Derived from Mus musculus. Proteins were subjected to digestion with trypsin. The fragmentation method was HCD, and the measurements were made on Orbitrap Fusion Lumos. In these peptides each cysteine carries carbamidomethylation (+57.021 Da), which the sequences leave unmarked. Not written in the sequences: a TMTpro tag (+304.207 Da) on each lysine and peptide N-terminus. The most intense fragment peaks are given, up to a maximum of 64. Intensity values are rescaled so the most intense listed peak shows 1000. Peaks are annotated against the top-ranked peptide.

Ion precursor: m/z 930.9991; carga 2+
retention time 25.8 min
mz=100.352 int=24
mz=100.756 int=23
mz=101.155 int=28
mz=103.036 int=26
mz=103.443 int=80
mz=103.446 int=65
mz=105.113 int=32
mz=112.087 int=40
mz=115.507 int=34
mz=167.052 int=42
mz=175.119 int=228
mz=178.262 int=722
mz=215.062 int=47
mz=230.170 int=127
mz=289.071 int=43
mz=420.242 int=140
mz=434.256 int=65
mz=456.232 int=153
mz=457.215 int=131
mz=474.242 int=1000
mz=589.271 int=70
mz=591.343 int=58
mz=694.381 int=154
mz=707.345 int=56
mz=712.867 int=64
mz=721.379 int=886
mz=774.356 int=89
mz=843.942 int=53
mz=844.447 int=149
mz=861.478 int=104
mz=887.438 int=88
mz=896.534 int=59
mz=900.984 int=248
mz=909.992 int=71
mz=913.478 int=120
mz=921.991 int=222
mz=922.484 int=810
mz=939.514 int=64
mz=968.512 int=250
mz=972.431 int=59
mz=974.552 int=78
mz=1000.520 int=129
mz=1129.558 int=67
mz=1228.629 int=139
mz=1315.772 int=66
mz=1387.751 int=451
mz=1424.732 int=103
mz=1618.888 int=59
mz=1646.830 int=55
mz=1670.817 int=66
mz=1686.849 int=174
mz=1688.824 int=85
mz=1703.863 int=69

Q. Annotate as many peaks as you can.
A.
* 112.09 = Imm-R-NH3
* 175.12 = y1
* 420.24 = b1
* 456.23 = y4-H2O
* 457.22 = y4-NH3
* 474.24 = y4
* 589.27 = y5
* 694.38 = b10^2
* 712.87 = y13-NH3^2
* 721.38 = y13^2
* 774.36 = y7
* 843.94 = b13^2
* 844.45 = b5-NH3
* 861.48 = b5
* 887.44 = y8
* 921.99 = precursor-H2O^2
* 922.48 = precursor-NH3^2
* 974.55 = b6
* 1000.52 = y9
* 1129.56 = y10
* 1228.63 = y11
* 1387.75 = b10
* 1424.73 = y13-NH3

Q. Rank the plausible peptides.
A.
1. N(+0.98)GRVEIIANDQGNR, probability 0.99

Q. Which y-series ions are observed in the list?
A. y1, y4, y5, y7, y8, y9, y10, y11 and y13.

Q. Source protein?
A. Endoplasmic reticulum chaperone BiP (Hspa5, P20029), residues 48 to 61.